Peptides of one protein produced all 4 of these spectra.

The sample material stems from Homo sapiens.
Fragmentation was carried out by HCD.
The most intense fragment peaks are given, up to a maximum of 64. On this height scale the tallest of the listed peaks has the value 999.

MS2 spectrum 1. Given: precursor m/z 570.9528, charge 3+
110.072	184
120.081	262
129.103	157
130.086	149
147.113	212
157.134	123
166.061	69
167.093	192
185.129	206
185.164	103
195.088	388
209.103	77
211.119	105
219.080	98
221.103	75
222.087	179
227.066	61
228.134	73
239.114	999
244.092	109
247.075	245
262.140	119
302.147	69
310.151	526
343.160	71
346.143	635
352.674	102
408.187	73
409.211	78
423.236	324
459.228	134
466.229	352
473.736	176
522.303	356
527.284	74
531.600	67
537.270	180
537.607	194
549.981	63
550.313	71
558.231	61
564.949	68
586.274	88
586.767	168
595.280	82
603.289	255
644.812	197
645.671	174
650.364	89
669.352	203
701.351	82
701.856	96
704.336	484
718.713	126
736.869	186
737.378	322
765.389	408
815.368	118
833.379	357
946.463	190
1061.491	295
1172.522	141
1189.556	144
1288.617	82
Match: THALVQDLETHGFDK
Posterior probability: 0.99
Peak assignments: H immonium 110.072, F immonium 120.081, y1-18 129.103, y1-17 130.086, y1 147.113, internal-AL-28 157.134, internal-HG-28 167.093, internal-AL 185.129, internal-HG 195.088, internal-HA 209.103, a2 211.119, b2-18 221.103, internal-VQ 228.134, b2 239.114, internal-QD 244.092, y2 262.140, y5^2 302.147, b3 310.151, internal-VQD 343.160, y6^2 352.674, y7-18^2 408.187, y3 409.211, b4 423.236, y4 466.229, y8^2 473.736, b5 522.303, y14^3 537.270, y14^3 M+1 537.607, p-18^3 564.949, y10-18^2 586.274, y10-17^2 586.767, y10^2 595.280, y5 603.289, y11^2 644.812, b6 650.364, y12^2 701.351, y12^2 M+1 701.856, y6 704.336, y13^2 736.869, y13^2 M+1 737.378, b7 765.389, y7-18 815.368, y7 833.379, y8 946.463, y9 1061.491, y10-17 1172.522, y10 1189.556, y11 1288.617

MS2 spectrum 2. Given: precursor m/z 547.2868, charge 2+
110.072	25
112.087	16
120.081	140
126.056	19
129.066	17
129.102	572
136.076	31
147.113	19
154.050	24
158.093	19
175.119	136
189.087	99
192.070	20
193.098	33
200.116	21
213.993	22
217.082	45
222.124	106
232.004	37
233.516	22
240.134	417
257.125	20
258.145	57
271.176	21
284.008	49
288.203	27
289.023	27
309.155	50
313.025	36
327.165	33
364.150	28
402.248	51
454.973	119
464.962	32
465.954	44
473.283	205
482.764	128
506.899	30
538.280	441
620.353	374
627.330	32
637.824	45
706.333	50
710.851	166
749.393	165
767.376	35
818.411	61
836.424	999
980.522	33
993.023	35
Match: EKSEFANLR
Posterior probability: 0.99
Peak assignments: R-17 immonium 112.087, F immonium 120.081, y1-17 158.093, y1 175.119, internal-SE-28 189.087, internal-SE 217.082, b2-18 240.134, b2 258.145, y2-17 271.176, y2 288.203, b3-18 327.165, internal-SEF 364.150, y3 402.248, y4 473.283, y8^2 482.764, p-18^2 538.280, y5 620.353, y6 749.393, y7-18 818.411, y7 836.424

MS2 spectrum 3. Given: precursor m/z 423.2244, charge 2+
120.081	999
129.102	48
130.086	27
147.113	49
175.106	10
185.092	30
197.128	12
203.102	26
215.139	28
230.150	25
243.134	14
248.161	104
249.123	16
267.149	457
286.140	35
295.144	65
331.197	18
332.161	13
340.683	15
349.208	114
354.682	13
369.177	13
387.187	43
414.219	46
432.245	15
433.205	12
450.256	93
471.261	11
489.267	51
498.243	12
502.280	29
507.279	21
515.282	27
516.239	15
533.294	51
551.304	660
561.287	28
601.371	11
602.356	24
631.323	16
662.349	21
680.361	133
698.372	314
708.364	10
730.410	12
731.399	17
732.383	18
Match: FFTTTTK
Posterior probability: 0.99
Peak assignments: F immonium 120.081, y1-18 129.102, y1-17 130.086, y1 147.113, internal-TT-28 175.106, internal-TT-18 185.092, internal-TT 203.102, y2-18 230.150, y2 248.161, internal-FT 249.123, a2 267.149, b2 295.144, y3-18 331.197, y6-18^2 340.683, y3 349.208, p-18^2 414.219, y4-18 432.245, y4 450.256, y5-18 533.294, y5 551.304, y6-18 680.361, y6 698.372

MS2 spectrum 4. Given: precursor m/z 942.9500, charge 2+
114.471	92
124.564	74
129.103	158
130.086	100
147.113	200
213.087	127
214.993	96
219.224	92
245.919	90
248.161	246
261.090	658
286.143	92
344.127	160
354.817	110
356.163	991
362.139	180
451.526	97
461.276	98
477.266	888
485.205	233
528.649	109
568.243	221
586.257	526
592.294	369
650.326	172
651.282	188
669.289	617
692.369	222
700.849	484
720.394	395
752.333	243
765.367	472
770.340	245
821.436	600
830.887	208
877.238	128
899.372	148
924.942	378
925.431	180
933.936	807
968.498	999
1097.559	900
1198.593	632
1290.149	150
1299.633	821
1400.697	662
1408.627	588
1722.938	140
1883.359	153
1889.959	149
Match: [-17.0265]-QLMETTTEFTKKDTQT
Posterior probability: 0.90
Other contenders: [-17.0265]-QLMETTTEFTKDKTQT 0.10
These differ by one swap of neighbours.
Peak assignments, taking the likeliest candidate: internal-ME 261.090, internal-MET-18 344.127, b3 356.163, internal-MET 362.139, b4 485.205, b5-18 568.243, b5 586.257, y5 592.294, y11^2 650.326, b6-18 669.289, y12^2 700.849, y6 720.394, y13^2 765.367, b7-18 770.340, y7 821.436, y14^2 830.887, b8-18 899.372, p-18^2 933.936, y8 968.498, y9 1097.559, y10 1198.593, y11 1299.633, y12 1400.697

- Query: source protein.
  Coiled-coil domain-containing protein 90B, mitochondrial (CCDC90B, Q9GZT6).

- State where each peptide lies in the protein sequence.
  FFTTTTK (35-41), THALVQDLETHGFDK (63-77), EKSEFANLR (130-138), QLMETTTEFTKKDTQT (187-202).

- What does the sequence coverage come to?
  47 of its 254 residues (19%).